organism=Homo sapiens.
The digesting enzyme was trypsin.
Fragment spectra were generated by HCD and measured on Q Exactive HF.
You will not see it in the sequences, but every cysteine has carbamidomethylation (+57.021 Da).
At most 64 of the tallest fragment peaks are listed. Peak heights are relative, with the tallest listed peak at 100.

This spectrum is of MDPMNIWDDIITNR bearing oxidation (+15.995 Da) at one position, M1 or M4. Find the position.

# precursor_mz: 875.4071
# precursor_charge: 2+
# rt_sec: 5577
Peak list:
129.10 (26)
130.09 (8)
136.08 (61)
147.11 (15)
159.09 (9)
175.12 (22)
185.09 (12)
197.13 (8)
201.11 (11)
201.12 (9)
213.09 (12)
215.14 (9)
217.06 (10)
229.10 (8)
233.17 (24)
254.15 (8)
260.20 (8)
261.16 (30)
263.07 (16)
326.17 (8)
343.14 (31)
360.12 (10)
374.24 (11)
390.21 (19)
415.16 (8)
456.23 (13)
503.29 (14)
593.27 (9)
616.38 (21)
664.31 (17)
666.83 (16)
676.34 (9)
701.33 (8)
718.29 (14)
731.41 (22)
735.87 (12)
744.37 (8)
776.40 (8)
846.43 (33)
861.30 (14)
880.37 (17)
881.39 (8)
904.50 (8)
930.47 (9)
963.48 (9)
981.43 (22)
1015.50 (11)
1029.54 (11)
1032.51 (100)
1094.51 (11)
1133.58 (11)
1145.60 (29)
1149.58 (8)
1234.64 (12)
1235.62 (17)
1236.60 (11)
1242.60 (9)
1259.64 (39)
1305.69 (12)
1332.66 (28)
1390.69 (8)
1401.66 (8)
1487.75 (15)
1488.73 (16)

It is M1, and not M4, that fits b2 at 263.07, b3 at 360.12 and y11 at 1390.69. The peptide is M[Oxidation]DPMNIWDDIITNR, with the modification on M1.

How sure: almost certain, 99%
Explained peaks:
| m/z | ion |
|---|---|
| 159.09 | immonium W |
| 175.12 | y1 |
| 263.07 | b2 |
| 343.14 | int(PMN) |
| 360.12 | b3 |
| 390.21 | y3 |
| 456.23 | int(PMNI) |
| 503.29 | y4 |
| 616.38 | y5 |
| 718.29 | b6 |
| 731.41 | y6 |
| 735.87 | y12-NH3²⁺ |
| 744.37 | y12²⁺ |
| 846.43 | y7 |
| 1015.50 | y8-NH3 |
| 1032.51 | y8 |
| 1145.60 | y9 |
| 1242.60 | y10-NH3 |
| 1259.64 | y10 |
| 1390.69 | y11 |